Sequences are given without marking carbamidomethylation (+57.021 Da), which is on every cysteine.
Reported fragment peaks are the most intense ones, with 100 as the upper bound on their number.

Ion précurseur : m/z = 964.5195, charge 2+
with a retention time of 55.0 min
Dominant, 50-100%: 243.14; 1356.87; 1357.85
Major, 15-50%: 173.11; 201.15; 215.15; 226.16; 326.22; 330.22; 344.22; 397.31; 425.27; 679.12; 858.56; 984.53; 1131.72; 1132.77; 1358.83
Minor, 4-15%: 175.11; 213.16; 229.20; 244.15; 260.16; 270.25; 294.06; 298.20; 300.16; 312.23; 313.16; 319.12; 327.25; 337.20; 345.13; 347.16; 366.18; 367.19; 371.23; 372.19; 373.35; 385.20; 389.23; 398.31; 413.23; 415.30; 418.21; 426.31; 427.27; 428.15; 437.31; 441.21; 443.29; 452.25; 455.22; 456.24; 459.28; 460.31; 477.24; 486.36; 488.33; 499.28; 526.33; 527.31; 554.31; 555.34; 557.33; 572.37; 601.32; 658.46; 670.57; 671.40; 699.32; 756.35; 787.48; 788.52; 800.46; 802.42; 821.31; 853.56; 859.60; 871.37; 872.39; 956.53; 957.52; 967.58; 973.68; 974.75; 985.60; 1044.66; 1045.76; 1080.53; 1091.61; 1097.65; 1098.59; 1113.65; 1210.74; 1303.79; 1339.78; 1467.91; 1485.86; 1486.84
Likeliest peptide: LETVEPQSADAETALLLK
Confidence in the match: very high
Mods: none | Calculated monoisotopic mass: 1927.0150 Da | Error: +4.9 ppm | Bond coverage: 13 of 17 | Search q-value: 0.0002 | Protein: Uncharacterized protein (Tb11.01.2310, Q383M5) | Organism: Trypanosoma brucei
Peaks accounted for: 215.15 [a2+], 226.16 [b2-NH3+], 243.14 [b2+], 260.16 [y2+], 326.22 [b3-H2O+], 344.22 [b3+], 373.35 [y3+], 415.30 [a4+], 425.27 [b4-H2O+], 443.29 [b4+], 486.36 [y4+], 554.31 [b5-H2O+], 572.37 [b5+], 658.46 [y6+], 679.12 [y13++], 787.48 [y7+], 788.52 [y7+ M+1], 858.56 [y8+], 859.60 [y8+ M+1], 973.68 [y9+], 974.75 [y9+ M+1], 1044.66 [y10+], 1045.76 [y10+ M+1], 1131.72 [y11+], 1132.77 [y11+ M+1], 1339.78 [y13-NH3+], 1356.87 [y13+], 1357.85 [y13+ M+1], 1467.91 [y14-H2O+], 1485.86 [y14+], 1486.84 [y14+ M+1]

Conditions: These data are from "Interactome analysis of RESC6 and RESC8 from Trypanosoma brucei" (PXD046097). The biological material was derived from Trypanosoma brucei. Sample conditions: strain: procyclic form 29-13; material: mitochondrial extract; extract: streptavidin pulldown of biotinylated proteins; genotype: RESC8-TurboID, RESC14 RNAi. Protein digestion was performed with trypsin. Peptides were fragmented with HCD and the spectra were recorded on Orbitrap Fusion Lumos. The fragment scans are low resolution (about ±0.5 m/z).